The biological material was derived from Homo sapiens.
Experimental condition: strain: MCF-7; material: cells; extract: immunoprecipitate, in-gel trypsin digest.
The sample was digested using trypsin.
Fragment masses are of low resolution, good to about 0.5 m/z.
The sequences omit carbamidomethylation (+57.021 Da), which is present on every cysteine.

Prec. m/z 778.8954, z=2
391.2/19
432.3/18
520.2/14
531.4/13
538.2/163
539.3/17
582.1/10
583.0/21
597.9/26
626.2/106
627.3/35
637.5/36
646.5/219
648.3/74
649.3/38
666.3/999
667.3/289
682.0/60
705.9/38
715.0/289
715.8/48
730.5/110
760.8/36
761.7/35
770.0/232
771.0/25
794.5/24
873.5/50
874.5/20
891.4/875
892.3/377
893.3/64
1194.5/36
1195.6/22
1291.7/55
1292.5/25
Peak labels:
* 666.3 = y5
* 1194.5 = y11
* 597.9 = y11++
* 1291.7 = y12 +P
* 646.5 = y12++
* 682.0 = y13++ +A
* 730.5 = y14++ +P
* 891.4 = b10
* 705.9 = b14++
* 648.3 = y5-H2O
* 873.5 = b10-H2O
* 770.0 = precursor-H2O++
* 667.3 = y5 13C
* 874.5 = b10-H2O 13C
* 892.3 = b10 13C
* 1195.6 = y11 13C
* 1292.5 = y12 13C
Best hit: PPAPPASASDPHREK [0.99]
Chemical formula: C67H105N21O22
Intensity explained: 78%
Backbone bonds with an ion: 6 of 14
From protein: Nuclear receptor corepressor 2 (NCOR2, Q9Y618)
Position in protein: 2008-2022
Organism: Homo sapiens
Observed mass: 1555.776 Da
Peptide ends: one end was not made by the enzyme